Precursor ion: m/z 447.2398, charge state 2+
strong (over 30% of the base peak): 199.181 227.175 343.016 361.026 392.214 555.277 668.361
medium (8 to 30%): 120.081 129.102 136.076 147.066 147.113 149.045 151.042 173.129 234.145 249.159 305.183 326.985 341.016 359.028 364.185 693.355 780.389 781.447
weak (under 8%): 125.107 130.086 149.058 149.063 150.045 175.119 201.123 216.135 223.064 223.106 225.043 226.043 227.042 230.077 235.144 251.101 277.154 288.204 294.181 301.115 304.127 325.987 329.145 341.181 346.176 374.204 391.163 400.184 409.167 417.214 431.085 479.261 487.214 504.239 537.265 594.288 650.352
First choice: LSVDNAFK
Estimated confidence: probable
PTMs: none
Theoretical neutral mass: 892.4654 Da
Precursor error: -0.4 ppm
Share of listed intensity explained: 12%
Cleavages seen: 6 of 7
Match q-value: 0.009
From protein: Microtubule-actin cross-linking factor 1, isoforms 1/2/3/4 (Macf1, Q9QXZ0)
Protein positions: 2506-2513
Protein's organism: Mus musculus
Annotation:
imm F	120.08
y1-H2O+	129.10
y1-NH3+	130.09
y1+	147.11
a2+	173.13
b2+	201.12
y2-NH3+	277.15
y2+	294.18
y4+	479.26
y5+	594.29
y6+	693.36
y7+	780.39

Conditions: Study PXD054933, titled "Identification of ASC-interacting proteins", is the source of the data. The sample derives from Mus musculus. Experimental condition: material: bone marrow-derived macrophages; genotype: wild type; treatment: LPS plus ATP; dose: LPS 500 ng/mL, ATP 5 mM; extract: anti-ASC immunoprecipitation. The enzyme used for digestion was trypsin. Fragmentation by HCD; spectra measured on Q Exactive HF.